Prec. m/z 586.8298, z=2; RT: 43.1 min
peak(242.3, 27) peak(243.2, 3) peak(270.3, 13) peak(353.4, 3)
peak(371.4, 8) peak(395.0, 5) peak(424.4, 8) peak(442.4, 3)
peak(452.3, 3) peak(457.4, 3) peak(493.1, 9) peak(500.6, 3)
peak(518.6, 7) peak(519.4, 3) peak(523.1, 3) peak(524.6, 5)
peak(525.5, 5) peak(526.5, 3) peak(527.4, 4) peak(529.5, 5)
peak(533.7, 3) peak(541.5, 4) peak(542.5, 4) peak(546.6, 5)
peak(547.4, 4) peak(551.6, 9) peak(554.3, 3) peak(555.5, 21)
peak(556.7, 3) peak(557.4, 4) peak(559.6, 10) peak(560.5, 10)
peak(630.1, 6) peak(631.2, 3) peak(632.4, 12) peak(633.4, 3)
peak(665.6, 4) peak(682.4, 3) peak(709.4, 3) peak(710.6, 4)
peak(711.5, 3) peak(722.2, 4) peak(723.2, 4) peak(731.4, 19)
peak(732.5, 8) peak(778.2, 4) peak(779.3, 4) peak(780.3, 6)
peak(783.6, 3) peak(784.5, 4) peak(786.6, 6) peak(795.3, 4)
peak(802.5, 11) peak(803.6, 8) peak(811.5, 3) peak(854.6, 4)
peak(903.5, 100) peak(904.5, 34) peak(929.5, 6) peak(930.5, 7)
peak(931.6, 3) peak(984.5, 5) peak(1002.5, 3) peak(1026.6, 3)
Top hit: (+57.02)-LVTAVNEIEK
Est. probability: 80%
Next best: something else [20%]
Neutral mass: 1171.645 Da
Ions assigned: {"a2+": 242.3, "b2+": 270.3, "b3-H2O+": 353.4, "b4-H2O+": 424.4, "b4+": 442.4, "y9-H2O++": 493.1, "b5+": 541.5, "y5+": 632.4, "y5+ M+1": 633.4, "y6+": 731.4, "y6+ M+1": 732.5, "y7+": 802.5, "y8+": 903.5, "y8+ M+1": 904.5, "y9-H2O+": 984.5, "b9+": 1026.6}

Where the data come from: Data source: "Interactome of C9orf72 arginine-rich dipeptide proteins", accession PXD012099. Species: Drosophila melanogaster. Sample details: material: brain (adult neurons); genotype: elavGS-driven polyPR (90-100 repeats) with GSTAP tag; treatment: bait: polyPR; extract: tandem affinity purification (GSTAP). Peptides were produced with trypsin as the protease. Note that the data were acquired on LTQ Orbitrap Velos with CID fragmentation. Low-resolution MS/MS; allow 0.5 m/z on fragment masses.